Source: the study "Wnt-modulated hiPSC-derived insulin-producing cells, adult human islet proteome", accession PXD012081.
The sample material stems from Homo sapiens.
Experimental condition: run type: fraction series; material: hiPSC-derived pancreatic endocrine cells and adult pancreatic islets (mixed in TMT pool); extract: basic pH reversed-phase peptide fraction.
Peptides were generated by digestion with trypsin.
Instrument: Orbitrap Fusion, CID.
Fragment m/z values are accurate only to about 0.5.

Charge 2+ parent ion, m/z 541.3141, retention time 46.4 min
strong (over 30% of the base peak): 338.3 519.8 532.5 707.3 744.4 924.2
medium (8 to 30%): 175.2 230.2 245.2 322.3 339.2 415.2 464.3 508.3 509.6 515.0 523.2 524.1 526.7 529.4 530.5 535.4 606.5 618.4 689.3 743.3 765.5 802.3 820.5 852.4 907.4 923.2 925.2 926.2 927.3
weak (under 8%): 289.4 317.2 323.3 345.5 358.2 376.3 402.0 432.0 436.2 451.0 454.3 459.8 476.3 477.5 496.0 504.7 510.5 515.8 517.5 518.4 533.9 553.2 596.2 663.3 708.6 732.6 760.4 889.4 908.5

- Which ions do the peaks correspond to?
  y1 = 175.2, y2-NH3 = 245.2, a1 = 289.4, b1 = 317.2, y3-NH3 = 358.2, a2 = 436.2, b2 = 464.3, y4 = 476.3, b3-H2O = 517.5, y5-H2O = 529.4, parent-H2O++ = 532.5, b3 = 535.4, b4 = 606.5, y6 = 618.4, b5-H2O = 689.3, b5 = 707.3, y7 = 765.5, b6 = 820.5, b7 = 907.4, b7 isotope = 908.5

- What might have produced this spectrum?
  [TMT6plex]-SFAATISR
Conf.: 0.99

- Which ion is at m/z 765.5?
  Ion y7 is the peak at m/z 765.5: the last 7 residues (FAATISR), charge 1+.